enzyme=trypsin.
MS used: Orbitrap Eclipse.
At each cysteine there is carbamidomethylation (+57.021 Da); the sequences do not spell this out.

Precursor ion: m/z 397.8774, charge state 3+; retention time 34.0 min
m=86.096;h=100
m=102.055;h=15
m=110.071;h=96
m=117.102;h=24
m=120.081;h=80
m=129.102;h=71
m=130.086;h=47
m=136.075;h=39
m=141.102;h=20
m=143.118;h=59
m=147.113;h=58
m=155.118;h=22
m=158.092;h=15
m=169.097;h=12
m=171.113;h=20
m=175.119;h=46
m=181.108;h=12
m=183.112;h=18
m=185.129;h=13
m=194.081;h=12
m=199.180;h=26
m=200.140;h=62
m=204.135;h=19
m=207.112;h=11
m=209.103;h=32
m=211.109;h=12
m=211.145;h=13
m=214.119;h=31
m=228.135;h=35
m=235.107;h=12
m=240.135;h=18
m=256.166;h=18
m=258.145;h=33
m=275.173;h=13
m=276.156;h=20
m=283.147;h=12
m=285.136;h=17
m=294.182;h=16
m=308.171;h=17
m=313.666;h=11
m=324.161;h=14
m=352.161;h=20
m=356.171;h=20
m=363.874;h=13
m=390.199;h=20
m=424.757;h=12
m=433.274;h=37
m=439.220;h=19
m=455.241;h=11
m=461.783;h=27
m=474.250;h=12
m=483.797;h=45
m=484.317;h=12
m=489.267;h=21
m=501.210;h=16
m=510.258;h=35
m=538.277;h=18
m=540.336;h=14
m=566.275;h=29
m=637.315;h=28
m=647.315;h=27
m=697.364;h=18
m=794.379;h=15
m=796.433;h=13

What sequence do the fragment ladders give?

The precursor sits at m/z 397.8774 with charge 3+, so the neutral mass is 1190.610 Da.

Beginning at water plus a proton (19.018), read the y ions from the C-terminus:
y1 147.113: +128.095 = K
y2 276.156: +129.043 = E
y3 439.220: +163.064 = Y
y4 510.258: +71.038 = A
y5 647.315: +137.057 = H
y6 794.379: +147.064 = F
Final y -> MH+: 397.24 = an unassigned stretch

Partial sequence: [gap 397.24]FHAYEK.

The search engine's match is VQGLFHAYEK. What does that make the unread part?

Gap 397.24 -> VQGL (397.233)
Peptide mass: 1190.608 Da (calculated).

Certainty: 0.99
Marked peaks: 86.096: L/I immonium, 102.055: E immonium, 110.071: H immonium, 120.081: F immonium, 129.102: y1-H2O, 130.086: y1-NH3, 136.075: Y immonium, 143.118: internal-GL-CO, 147.113: y1, 171.113: internal-GL, 181.108: internal-HA-CO, 200.140: a2, 207.112: internal-AY-CO, 209.103: internal-HA, 211.109: b2-NH3, 228.135: b2, 235.107: internal-AY, 258.145: y2-H2O, 276.156: y2, 285.136: internal-FH, 324.161: y5++, 356.171: internal-FHA, 439.220: y3, 455.241: internal-GLFH, 501.210: internal-HAYE, 510.258: y4, 647.315: y5, 794.379: y6